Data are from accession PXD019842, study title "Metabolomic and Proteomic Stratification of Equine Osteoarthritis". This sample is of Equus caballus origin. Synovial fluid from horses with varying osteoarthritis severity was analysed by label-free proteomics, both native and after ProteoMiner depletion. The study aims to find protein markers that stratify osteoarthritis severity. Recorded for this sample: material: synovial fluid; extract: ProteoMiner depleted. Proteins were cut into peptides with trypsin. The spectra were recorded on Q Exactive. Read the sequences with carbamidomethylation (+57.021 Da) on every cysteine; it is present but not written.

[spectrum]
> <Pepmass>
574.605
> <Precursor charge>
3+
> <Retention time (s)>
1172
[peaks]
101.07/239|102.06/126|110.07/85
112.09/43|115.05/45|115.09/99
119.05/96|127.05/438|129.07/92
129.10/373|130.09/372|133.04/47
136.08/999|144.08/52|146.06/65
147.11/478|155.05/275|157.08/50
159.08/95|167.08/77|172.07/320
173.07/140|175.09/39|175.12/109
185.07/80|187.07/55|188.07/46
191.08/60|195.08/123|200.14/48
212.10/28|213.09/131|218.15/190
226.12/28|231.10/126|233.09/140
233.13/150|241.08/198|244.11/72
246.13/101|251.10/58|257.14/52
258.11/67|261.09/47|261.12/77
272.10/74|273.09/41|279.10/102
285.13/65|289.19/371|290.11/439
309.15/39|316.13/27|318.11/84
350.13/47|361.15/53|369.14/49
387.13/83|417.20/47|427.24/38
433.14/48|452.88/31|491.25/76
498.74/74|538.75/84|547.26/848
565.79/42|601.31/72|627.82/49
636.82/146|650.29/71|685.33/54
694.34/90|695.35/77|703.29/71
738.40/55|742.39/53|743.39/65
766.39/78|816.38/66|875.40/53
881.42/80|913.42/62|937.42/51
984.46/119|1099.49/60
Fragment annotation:
y1 147.11
y2 218.15
y3 289.19
y11²⁺ 565.79
y12²⁺ 601.31
y13²⁺ 636.82
y14²⁺ 694.34
b2 172.07
y1-H2O 129.10
y1-NH3 130.09
y2-H2O 200.14
y14-H2O²⁺ 685.33
b2-NH3 155.05
b3-NH3 318.11
b4-NH3 433.14
a2 144.08
internal GPG 212.10
internal DAA 258.11
internal YDA 350.13
internal AW(+31.99)A 361.15
internal AAQR 427.24
imm Q 101.07
imm R-NH3 112.09
imm Y 136.08
Peptide candidates: {"GNYDAAQRGPGGAW(+31.99)AAK": "75%", "anything else": "25%"}
Observed mass: 1720.793 Da